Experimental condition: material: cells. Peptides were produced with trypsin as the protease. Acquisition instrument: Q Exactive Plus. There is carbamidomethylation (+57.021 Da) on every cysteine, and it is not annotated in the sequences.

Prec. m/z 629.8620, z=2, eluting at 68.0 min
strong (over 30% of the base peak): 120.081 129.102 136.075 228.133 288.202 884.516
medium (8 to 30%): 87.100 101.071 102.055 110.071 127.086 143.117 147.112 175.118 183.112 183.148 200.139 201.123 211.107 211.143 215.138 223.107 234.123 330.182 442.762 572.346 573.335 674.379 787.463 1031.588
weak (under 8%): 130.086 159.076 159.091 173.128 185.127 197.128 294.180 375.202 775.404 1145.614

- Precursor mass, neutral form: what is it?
  The neutral mass is 1257.709 Da, from (m/z − 1.00728) × 2.

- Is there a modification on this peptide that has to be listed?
  No, nothing to report.

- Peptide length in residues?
  The peptide has 11 residues.

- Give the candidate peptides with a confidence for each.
  INFPLTGLDLR 99%

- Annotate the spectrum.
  [(175.118, "y1"), (288.202, "y2"), (573.335, "y5"), (674.379, "y6"), (787.463, "y7"), (884.516, "y8"), (442.762, "y8++"), (1031.588, "y9"), (228.133, "b2"), (375.202, "b3"), (211.107, "b2-NH3"), (200.139, "a2"), (159.076, "TG internal"), (183.148, "PL-CO internal"), (197.128, "LT-H2O internal"), (211.143, "PL internal"), (215.138, "LT internal"), (120.081, "immonium F")]

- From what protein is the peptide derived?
  USP domain-containing protein (PTTT1_LOCUS30963, A0A8J9S9B5), residues 74 to 84.

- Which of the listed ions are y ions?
  y1, y2, y5, y6, y7, y8 and y9.